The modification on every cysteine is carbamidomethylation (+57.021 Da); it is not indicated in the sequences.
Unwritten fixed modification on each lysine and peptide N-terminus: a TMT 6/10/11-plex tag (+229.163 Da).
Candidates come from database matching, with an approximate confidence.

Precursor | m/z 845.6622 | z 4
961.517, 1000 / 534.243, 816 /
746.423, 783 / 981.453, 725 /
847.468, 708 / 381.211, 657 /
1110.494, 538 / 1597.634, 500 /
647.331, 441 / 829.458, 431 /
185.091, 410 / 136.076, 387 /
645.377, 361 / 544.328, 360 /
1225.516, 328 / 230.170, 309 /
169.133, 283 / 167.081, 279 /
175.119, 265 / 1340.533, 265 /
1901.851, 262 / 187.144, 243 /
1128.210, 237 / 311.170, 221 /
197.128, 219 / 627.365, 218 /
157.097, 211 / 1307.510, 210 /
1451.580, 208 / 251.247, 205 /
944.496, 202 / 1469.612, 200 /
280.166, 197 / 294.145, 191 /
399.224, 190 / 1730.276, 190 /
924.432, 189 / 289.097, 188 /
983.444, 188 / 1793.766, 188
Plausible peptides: {"LSGGTTTNPSLTINPVEQDDEGNYICQAR": 0.99}
Elemental formula: C138[13C]4H228N39[15N]O53S
Theoretical neutral mass: 3378.6201 Da
Error: -0.1 ppm
Matched intensity: 80%
Bonds covered: 15 of 28
Species: Mytilus galloprovincialis
Measured neutral mass: 3378.620 Da
Peak labels: 175.119: y1, 534.243: y4, 647.331: y5, 924.432: y7, 981.453: y8, 1110.494: y9, 1225.516: y10, 1340.533: y11, 1597.634: y13, 1793.766: y15, 544.328: b4, 645.377: b5, 746.423: b6, 847.468: b7, 961.517: b8, 1451.580: y12-NH3, 627.365: b5-H2O, 829.458: b7-H2O, 944.496: b8-NH3, 157.097: int. PS-CO, 167.081: int. PS-H2O, 169.133: int. PV-CO, 185.091: int. PS, 197.128: int. PV, 289.097: int. CQ, 311.170: int. NPV, 399.224: int. PSLT, 136.076: imm(Y), 230.170: intact tag

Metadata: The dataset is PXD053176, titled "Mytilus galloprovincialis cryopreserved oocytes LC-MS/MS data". Taxon: Mytilus galloprovincialis. Experimental condition: material: oocytes; multiplexed conditions: seawater control, DMSO 1.5 M, ethylene glycol 1.5 M, each cryoprotectant with flash freezing or monitored slow freezing; fraction: 3. enzyme=trypsin. Acquisition was done on LTQ Orbitrap Elite.